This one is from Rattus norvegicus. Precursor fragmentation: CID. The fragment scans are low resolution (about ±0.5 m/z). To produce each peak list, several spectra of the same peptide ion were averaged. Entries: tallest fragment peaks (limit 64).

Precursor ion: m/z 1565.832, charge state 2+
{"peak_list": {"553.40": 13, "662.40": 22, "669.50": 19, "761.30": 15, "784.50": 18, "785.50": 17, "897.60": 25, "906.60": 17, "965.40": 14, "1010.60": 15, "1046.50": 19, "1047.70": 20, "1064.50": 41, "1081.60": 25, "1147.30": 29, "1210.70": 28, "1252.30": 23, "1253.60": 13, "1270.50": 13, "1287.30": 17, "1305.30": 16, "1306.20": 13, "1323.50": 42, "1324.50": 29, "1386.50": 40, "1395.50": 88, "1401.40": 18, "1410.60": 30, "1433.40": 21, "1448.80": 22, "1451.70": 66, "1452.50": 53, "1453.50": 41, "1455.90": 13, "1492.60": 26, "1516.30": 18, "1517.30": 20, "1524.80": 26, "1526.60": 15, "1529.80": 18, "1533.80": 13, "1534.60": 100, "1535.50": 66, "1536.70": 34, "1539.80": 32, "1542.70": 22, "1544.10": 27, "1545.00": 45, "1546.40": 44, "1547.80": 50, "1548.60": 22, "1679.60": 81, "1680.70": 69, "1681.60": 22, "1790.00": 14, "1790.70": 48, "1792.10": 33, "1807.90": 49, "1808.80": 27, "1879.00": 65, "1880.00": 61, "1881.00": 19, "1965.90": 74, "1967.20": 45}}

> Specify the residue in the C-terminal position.
Lysine, i.e. K.

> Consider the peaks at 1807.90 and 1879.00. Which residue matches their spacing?
The match is alanine (A): gap 71.10, residue mass 71.04.

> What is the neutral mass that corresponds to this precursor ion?
Result 3129.649 Da; calc: (m/z − 1.00728) × 2.

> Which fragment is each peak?
669.50 [y5+]; 784.50 [y6+ +D]; 897.60 [y7+ +L]; 1010.60 [y8+ +I]; 1081.60 [y9+ +A]; 1210.70 [y10+ +E]; 1410.60 [y12+ +SL]; 1679.60 [y15+ +TPA]; 1807.90 [y16+ +Q]; 1879.00 [y17+ +A]; 1965.90 [y18+ +S]; 1395.50 [y26++]; 965.40 [b9+]; 1064.50 [b10+ +V]; 1451.70 [b14+]; 662.40 [b6-H2O+]; 761.30 [b7-H2O+]; 1046.50 [b10-H2O+]; 1323.50 [y11+ or b13+]; 1452.50 [b14+ 13C]; 1680.70 [y15+ 13C]; 1808.80 [y16+ 13C]; 1880.00 [y17+ 13C]

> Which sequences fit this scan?
EVLPQLVDAVTSAQTPASLEAILDFLDFK
P(correct): 99%
Next best: nothing close

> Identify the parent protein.
Microsomal triglyceride transfer protein large subunit (Mttp, D4A1W8), residues 354 to 382.

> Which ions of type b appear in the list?
b9, b10 and b14.

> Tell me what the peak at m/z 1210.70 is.
mz=1210.70; ion=y10+; description=the last 10 residues (EAILDFLDFK), charge 1+

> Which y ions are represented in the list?
y5, y6, y7, y8, y9, y10, y12, y15, y16, y17, y18 and y26.